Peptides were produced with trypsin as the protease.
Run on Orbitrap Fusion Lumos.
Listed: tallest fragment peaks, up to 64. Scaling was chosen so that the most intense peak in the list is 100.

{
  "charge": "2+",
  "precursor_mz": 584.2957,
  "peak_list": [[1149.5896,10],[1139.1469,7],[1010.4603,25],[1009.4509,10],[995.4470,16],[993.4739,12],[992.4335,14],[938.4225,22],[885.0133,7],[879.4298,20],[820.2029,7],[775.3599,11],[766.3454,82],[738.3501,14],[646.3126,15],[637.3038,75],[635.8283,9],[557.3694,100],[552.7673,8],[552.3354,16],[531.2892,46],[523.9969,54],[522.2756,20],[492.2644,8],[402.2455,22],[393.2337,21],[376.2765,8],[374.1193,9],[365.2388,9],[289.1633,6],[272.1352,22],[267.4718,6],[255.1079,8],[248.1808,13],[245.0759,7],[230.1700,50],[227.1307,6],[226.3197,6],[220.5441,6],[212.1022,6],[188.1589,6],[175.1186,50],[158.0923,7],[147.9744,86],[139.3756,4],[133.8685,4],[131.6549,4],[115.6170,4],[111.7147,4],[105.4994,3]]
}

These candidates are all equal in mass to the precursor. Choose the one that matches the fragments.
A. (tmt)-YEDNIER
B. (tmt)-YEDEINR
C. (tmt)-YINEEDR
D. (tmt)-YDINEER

B, peptide (tmt)-YEDEINR.

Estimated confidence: 0.99
Matched peaks:
y1-NH3: 158.0923
y1: 175.1186
cleaved tag: 230.1700
internal-ED: 245.0759
y2-NH3: 272.1352
y2: 289.1633
a1: 365.2388
internal-EDE: 374.1193
b1: 393.2337
y3: 402.2455
b2: 522.2756
y4: 531.2892
b3: 637.3038
y5: 646.3126
a4: 738.3501
b4: 766.3454
y6: 775.3599
b5: 879.4298
b6: 993.4739